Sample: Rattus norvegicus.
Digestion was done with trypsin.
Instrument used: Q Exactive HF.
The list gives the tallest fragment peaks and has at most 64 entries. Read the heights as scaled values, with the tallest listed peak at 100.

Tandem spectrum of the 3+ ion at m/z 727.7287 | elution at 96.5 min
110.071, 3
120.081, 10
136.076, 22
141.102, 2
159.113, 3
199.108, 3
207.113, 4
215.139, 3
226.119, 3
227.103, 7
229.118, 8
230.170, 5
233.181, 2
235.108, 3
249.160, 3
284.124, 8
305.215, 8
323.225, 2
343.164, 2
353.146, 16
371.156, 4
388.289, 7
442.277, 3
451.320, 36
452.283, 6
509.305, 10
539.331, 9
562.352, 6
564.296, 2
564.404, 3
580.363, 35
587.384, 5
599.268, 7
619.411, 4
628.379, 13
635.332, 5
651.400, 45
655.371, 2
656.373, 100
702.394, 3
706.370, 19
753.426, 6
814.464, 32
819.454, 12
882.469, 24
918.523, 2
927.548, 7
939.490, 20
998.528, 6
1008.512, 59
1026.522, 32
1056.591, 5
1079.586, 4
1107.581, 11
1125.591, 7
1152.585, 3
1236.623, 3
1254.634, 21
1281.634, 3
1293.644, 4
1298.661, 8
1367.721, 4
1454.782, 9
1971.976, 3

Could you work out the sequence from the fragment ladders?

The precursor appears at m/z 727.7287 with charge 3+; its neutral mass is 2180.164 Da.

y series read C-terminus first; origin at water plus a proton (19.018):
y1 451.320: +432.302 = K(+304.21)
y2 580.363: +129.043 = E
y3 651.400: +71.037 = A
y4 814.464: +163.064 = Y
y5 927.548: +113.084 = L/I
y6 1056.591: +129.043 = E
From the last y ion up to MH+: 1124.58 = a stretch of undetermined residues

The b-ion series, read from the N-terminus, with a start of 1.007 (one proton):
b1 452.283: +451.276 = F with the terminal +304.21
b2 509.305: +57.022 = G
b3 656.373: +147.068 = F
b4 753.426: +97.053 = P
b5 882.469: +129.043 = E
b6 939.490: +57.021 = G
b7 1026.522: +87.032 = S
b8 1125.591: +99.069 = V
b9 1254.634: +129.043 = E
b10 1367.721: +113.087 = L/I

The peptide that matches is [+304.2071]-FGFPEGSVELYAEK[+304.2071], with a calculated mass of 2180.165 Da. Telling L from I takes more than these masses.

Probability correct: 0.99
Assignments: 120.081 -> imm. F | 136.076 -> imm. Y | 199.108 -> internal PE-CO | 207.113 -> internal YA-CO | 227.103 -> internal PE | 229.118 -> internal VE | 235.108 -> internal YA | 284.124 -> internal PEG | 305.215 -> tag ion | 371.156 -> internal PEGS | 451.320 -> y1+ | 452.283 -> b1+ | 509.305 -> b2+ | 562.352 -> y2-H2O+ | 580.363 -> y2+ | 599.268 -> internal PEGSVE | 628.379 -> a3+ | 651.400 -> y3+ | 656.373 -> b3+ | 706.370 -> y10-NH3++ | 753.426 -> b4+ | 814.464 -> y4+ | 882.469 -> b5+ | 927.548 -> y5+ | 939.490 -> b6+ | 998.528 -> a7+ | 1008.512 -> b7-H2O+ | 1026.522 -> b7+ | 1056.591 -> y6+ | 1107.581 -> b8-H2O+ | 1125.591 -> b8+ | 1236.623 -> b9-H2O+ | 1254.634 -> b9+ | 1367.721 -> b10+